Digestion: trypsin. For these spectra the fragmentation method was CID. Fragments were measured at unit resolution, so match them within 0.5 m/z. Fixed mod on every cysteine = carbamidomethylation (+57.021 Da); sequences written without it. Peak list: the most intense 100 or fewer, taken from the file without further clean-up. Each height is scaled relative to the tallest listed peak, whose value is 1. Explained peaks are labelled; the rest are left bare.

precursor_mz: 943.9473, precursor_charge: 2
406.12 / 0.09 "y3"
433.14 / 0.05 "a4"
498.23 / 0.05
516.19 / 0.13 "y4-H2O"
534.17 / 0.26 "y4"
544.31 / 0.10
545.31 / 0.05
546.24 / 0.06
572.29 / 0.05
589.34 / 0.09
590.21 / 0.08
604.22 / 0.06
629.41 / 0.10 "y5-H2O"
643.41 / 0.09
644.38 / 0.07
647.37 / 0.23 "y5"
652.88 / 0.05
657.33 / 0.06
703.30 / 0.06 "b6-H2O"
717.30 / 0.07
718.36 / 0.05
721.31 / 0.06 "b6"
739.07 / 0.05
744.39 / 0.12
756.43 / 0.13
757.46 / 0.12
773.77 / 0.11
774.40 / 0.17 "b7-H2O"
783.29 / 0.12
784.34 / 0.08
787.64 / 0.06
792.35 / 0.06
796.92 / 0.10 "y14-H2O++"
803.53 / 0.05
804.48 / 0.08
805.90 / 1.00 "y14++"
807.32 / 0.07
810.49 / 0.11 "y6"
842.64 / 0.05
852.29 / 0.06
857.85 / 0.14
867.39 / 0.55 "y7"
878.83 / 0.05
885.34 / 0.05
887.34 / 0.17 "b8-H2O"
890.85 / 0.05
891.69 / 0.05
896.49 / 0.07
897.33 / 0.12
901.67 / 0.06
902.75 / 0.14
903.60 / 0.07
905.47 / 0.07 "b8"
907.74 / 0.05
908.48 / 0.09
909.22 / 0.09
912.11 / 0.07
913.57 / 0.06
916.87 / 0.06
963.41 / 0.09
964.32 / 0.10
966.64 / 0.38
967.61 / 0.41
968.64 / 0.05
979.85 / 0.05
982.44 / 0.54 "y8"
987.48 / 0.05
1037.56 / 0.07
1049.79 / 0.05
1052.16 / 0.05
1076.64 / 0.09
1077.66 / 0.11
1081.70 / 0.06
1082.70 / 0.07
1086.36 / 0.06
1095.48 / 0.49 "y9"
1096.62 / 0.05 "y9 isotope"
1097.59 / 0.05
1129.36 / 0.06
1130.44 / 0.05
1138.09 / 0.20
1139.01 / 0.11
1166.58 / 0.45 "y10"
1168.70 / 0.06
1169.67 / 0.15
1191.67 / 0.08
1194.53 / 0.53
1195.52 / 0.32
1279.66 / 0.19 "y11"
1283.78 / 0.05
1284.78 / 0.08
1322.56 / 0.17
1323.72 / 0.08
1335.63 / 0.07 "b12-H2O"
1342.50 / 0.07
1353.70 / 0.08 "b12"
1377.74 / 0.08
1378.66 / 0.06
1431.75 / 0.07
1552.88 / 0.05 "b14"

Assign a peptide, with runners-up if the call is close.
{"EFPSM[+15.9949]LALDGYIQACR": "confident, 99%"}

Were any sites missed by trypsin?
No, none.